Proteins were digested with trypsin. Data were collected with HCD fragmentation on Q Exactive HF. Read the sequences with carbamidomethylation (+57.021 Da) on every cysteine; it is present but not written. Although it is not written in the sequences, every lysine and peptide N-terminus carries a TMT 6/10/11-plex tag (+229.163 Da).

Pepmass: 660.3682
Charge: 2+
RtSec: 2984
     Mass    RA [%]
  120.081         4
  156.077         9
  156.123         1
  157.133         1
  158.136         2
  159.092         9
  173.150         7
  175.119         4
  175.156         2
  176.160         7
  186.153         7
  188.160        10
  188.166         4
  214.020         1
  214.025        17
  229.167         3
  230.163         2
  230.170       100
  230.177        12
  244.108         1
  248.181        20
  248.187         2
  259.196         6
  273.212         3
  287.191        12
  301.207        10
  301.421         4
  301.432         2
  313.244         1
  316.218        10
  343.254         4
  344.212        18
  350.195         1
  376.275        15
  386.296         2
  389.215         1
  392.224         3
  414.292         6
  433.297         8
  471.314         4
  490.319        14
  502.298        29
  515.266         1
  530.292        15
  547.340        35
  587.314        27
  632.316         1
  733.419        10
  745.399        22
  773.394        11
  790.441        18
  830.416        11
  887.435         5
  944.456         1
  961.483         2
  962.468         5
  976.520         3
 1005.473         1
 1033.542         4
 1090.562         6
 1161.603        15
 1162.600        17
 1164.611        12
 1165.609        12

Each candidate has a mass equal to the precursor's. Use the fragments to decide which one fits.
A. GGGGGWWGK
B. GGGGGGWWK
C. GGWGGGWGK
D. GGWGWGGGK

Option D. Count of matched b and y ions: 8 for A, 6 for B, 12 for C and 16 for D.

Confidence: 99%
Fragment ions:
- 159.092: Imm-W
- 230.170: cleaved tag
- 244.108: int GW
- 259.196: a1+
- 287.191: b1+
- 316.218: a2+
- 344.212: b2+
- 376.275: y1+
- 433.297: y2+
- 490.319: y3+
- 502.298: a3+
- 530.292: b3+
- 547.340: y4+
- 587.314: b4+
- 733.419: y5+
- 745.399: a5+
- 773.394: b5+
- 790.441: y6+
- 830.416: b6+
- 887.435: b7+
- 944.456: b8+
- 976.520: y7+
- 1033.542: y8+